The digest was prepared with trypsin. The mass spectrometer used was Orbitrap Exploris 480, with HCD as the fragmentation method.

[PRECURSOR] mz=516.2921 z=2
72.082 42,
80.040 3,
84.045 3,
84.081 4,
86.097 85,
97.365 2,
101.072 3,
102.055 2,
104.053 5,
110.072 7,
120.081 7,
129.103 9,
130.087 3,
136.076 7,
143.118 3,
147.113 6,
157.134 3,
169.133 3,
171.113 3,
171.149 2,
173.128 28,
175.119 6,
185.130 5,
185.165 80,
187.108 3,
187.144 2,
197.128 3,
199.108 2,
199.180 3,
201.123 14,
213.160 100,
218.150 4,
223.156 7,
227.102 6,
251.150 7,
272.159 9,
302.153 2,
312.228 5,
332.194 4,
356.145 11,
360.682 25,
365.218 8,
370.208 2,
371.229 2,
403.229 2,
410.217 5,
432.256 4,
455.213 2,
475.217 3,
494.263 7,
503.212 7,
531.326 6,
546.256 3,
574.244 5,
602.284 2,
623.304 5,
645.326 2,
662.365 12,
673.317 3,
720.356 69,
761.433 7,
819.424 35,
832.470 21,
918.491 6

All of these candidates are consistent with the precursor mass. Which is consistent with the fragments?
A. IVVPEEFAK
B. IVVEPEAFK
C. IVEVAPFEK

A, sequence IVVPEEFAK.

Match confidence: very high
Peak labels: 72.082 imm. V; 84.045 imm. E-H2O; 84.081 imm. K-NH3; 86.097 imm. L/I; 102.055 imm. E; 120.081 imm. F; 129.103 y(1)-H2O+; 130.087 y(1)-NH3+; 147.113 y(1)+; 169.133 internal VP-CO; 185.165 a(2)+; 197.128 internal VP; 199.108 internal PE-CO; 201.123 y(2)-NH3+; 213.160 b(2)+; 218.150 y(2)+; 227.102 internal PE; 312.228 b(3)+; 356.145 internal PEE; 360.682 y(6)++; 365.218 y(3)+; 410.217 y(7)++; 455.213 internal VPEE; 494.263 y(4)+; 503.212 internal PEEF; 623.304 y(5)+; 720.356 y(6)+; 819.424 y(7)+; 918.491 y(8)+
Likely interfering peptide: TVAVMVGSLR [z=2] - 175.119 y(1)+; 272.159 b(3)+; 371.229 b(4)+; 432.256 y(4)+; 531.326 y(5)+; 662.365 y(6)+; 761.433 y(7)+; 832.470 y(8)+